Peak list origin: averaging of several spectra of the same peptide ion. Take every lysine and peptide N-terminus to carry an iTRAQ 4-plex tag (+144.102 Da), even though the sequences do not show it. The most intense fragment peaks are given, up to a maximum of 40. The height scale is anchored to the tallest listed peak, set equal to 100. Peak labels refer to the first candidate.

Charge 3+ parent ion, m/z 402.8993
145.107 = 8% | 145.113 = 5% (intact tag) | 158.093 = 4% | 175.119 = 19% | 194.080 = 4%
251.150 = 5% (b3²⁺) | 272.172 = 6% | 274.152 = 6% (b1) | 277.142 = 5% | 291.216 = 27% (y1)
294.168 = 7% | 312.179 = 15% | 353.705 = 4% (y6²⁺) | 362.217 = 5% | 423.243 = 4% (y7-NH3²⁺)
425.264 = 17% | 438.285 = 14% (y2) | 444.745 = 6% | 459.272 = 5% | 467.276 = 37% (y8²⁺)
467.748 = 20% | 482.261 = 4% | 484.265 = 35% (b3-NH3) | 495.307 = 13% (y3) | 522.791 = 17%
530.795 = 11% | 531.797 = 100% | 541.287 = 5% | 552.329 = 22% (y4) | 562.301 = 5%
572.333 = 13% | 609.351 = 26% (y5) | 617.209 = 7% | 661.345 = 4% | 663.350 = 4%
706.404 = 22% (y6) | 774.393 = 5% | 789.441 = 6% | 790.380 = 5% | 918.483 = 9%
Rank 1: EARPGGGFK
Match probability: 99%
Mods: only the fixed ones; Monoisotopic mass: 1205.6760 Da; Intensity explained: 41%; Bond coverage: 7 of 8

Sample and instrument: This sample is of Plasmodium falciparum origin. These are HCD spectra.